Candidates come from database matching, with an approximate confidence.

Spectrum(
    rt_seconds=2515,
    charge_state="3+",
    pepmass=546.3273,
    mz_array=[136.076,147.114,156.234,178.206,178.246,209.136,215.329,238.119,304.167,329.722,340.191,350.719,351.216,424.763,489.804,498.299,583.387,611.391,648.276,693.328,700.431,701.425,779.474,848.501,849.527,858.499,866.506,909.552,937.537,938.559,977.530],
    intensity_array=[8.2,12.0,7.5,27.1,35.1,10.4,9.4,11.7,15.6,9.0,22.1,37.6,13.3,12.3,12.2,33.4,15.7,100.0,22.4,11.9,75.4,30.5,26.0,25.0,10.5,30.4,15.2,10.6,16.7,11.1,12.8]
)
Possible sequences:
- IRVELPASAPELITK (good)
Modified residues: none
Intensity explained: 60%
Bond coverage: 6 of 14
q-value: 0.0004
Observed mass: 1635.960 Da
Assigned peaks:
m/z 147.114: y1
m/z 700.431: y6
m/z 350.719: y6^2+
m/z 858.499: y8
m/z 498.299: b4
m/z 611.391: b5
m/z 779.474: b7
m/z 866.506: b8
m/z 937.537: b9
m/z 848.501: b8-H2O
m/z 424.763: b8-H2O^2+
m/z 909.552: a9
m/z 340.191: ELP internal

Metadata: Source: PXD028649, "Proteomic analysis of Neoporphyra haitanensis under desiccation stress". Species of origin: Pyropia haitanensis. The study asks how the intertidal red alga Neoporphyra haitanensis responds at the protein level to desiccation and rehydration cycling. Thalli were air-dried to set relative water contents and then rehydrated. These runs compare fully hydrated thalli with thalli dried to 5% relative water content, using label-free proteomics. Sample details: material: thalli; treatment: hydrated (control). Digestion protease: trypsin. Acquisition details: instrument Orbitrap Fusion Lumos, fragmentation HCD.